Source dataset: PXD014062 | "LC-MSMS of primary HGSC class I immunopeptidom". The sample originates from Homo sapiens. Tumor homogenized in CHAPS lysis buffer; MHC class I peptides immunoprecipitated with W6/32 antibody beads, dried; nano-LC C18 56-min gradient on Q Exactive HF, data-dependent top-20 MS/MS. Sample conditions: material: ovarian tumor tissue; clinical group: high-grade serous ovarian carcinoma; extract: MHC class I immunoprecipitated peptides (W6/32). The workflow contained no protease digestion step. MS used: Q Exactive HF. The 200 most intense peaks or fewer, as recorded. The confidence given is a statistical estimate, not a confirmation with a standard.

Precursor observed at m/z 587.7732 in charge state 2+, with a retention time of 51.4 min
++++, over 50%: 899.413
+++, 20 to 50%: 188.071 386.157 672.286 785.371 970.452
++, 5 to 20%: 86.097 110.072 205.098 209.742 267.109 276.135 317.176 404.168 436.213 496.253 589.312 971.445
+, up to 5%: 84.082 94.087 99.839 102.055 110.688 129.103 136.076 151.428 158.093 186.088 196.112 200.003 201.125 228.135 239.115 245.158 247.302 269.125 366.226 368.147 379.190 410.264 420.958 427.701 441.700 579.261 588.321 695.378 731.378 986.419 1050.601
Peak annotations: y1 +W = 205.098, y2 +A = 276.135, b2 +HE = 267.109, b3 +H = 404.168, b6 +PGN = 672.286, b7 +L = 785.371, b8 +N = 899.413, b9 +A = 970.452, b3-H2O = 386.157, b8-NH3++ = 441.700, a2 = 239.115, precursor-NH3++ = 579.261, int NA-CO = 158.093, int NA = 186.088, int NL = 228.135, int PGN = 269.125, int PGNLN = 496.253, immonium L/I = 86.097, immonium E = 102.055, immonium H = 110.072
Ranked matches:
1. HEHPGNLNAW	0.99
Molecular formula: C52H71N17O15
Matched intensity: 69%
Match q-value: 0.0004
Source protein: Tetratricopeptide repeat protein 22 (TTC22, Q5TAA0)
Position in protein: 94-103
Protein's organism: Homo sapiens
Order not shown by the fragments: H1-E2, P4-N6